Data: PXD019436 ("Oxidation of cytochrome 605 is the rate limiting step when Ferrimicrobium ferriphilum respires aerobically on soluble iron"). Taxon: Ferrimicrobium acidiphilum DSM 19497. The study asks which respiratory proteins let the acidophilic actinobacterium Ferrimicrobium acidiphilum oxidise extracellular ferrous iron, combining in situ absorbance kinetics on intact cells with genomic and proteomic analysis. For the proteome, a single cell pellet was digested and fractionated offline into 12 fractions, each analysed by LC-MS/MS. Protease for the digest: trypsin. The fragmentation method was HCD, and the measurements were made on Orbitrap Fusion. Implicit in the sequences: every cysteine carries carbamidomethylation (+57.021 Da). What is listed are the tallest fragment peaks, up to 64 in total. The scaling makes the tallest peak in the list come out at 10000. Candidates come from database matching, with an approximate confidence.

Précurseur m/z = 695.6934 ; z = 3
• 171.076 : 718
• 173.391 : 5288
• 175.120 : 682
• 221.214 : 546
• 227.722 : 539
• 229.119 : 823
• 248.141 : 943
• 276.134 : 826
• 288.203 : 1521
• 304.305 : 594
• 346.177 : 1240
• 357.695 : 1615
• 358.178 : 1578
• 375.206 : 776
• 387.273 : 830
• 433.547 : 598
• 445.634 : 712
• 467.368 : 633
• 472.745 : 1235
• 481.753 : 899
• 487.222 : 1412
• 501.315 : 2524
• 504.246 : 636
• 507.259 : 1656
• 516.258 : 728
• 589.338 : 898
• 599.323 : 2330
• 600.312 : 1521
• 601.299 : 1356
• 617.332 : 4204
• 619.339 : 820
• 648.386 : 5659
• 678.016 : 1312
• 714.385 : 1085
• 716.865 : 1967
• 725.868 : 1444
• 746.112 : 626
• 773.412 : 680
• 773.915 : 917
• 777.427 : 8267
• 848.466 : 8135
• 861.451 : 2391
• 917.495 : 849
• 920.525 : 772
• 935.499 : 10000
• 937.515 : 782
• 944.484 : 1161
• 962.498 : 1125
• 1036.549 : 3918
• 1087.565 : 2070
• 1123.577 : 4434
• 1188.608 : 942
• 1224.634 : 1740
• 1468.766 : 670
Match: QFVELPFTSTSAEFNVLR
Estimated probability: 99%
Other possibilities: n/a
Modified residues: none
Molecular formula: C96H145N23O29
Precursor mass error: +0.2 ppm
Backbone bonds with an ion: 16 of 17
Residues whose order the peaks leave open: Q1-F2
Peak labels:
175.120  y1
229.119  internal-VE
248.141  a2
276.134  b2
288.203  y2
346.177  internal-PFT
358.178  b3-NH3
375.206  b3
387.273  y3
487.222  b4-NH3
501.315  y4
504.246  b4
589.338  a5
599.323  b5-H2O
600.312  b5-NH3
617.332  b5
648.386  y5
714.385  b6
725.868  y13-H2O++
777.427  y6
848.466  y7
861.451  b7
917.495  y8-H2O
935.499  y8
944.484  b8-H2O
962.498  b8
1036.549  y9
1123.577  y10
1224.634  y11
1468.766  y13